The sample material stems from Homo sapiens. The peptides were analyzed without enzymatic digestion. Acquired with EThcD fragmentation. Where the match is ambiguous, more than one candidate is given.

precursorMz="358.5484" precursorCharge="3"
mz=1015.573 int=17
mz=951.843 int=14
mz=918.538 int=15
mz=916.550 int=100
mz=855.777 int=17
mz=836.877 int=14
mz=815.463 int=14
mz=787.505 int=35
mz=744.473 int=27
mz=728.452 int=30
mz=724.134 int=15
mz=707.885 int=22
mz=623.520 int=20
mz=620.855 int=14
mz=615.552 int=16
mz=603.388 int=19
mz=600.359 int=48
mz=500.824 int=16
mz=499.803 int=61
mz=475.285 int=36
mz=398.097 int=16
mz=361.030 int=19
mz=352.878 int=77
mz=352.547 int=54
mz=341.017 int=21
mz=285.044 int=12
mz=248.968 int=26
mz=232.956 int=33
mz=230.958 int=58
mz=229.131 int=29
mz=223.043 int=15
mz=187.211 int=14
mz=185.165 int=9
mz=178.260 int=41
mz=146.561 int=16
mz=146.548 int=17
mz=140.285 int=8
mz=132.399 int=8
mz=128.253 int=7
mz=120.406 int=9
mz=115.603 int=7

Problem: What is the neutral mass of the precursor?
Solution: First m/z − 1.00728, then × 3: 1072.623 Da.

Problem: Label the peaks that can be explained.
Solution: y6 = 744.473, z5 = 600.359, z6 = 728.452, c4 = 475.285, c5 = 603.388, c7 = 787.505, c8 = 916.550, precursor-H2O^3 = 352.547, precursor-NH3^3 = 352.878

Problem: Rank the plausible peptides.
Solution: ELSKKIAER
Chance of being right: 0.95

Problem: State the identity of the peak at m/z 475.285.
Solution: That peak, m/z 475.285, is c4: the first 4 residues (ELSK), charge 1+.

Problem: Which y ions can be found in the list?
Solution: y6.

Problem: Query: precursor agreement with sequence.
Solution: The theoretical m/z is 358.5486, which gives an error of -0.6 ppm.

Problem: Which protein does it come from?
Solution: Phosphoribosyl pyrophosphate synthase-associated protein 2 (PRPSAP2, O60256), residues 33 to 41.